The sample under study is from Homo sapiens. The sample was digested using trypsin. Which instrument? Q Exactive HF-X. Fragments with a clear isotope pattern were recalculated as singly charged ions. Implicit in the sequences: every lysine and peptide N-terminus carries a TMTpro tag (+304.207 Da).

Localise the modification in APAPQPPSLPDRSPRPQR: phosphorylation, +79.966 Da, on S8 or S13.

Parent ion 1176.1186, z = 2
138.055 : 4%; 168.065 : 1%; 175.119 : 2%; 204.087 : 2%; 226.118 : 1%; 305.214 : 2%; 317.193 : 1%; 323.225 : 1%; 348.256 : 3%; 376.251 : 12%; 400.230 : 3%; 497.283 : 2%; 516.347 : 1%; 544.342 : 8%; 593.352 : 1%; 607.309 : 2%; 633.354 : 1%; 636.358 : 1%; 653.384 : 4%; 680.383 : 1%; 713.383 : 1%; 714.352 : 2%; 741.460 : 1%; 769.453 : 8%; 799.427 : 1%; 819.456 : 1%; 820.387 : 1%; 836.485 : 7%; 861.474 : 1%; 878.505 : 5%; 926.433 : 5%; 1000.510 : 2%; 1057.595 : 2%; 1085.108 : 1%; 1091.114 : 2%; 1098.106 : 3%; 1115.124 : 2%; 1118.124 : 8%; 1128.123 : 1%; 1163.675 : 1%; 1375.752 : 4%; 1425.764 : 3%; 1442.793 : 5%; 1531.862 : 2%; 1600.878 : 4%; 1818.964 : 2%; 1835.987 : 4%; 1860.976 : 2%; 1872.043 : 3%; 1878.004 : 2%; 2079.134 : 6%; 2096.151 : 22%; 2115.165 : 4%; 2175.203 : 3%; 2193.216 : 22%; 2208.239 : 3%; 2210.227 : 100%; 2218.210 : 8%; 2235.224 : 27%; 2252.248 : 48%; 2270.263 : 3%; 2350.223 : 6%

The answer is S13, corresponding to APAPQPPSLPDRS(+79.97)PRPQR. b(9) at 1163.675, b(11) at 1375.752 and b(12) at 1531.862 can be matched with the modification on S13, but not with it on S8.

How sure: confident
Peak labels:
175.119 y(1)
305.214 whole tag
348.256 a(1)
376.251 b(1)
400.230 y(3)
516.347 a(3)
544.342 b(3)
636.358 y(5)-17
653.384 y(5)
741.460 a(5)
769.453 b(5)
820.387 y(6)
878.505 y(7)-98
1163.675 b(9)
1375.752 b(11)
1531.862 b(12)
1600.878 b(13)-98
1878.004 y(17)-98
2079.134 b(17)-98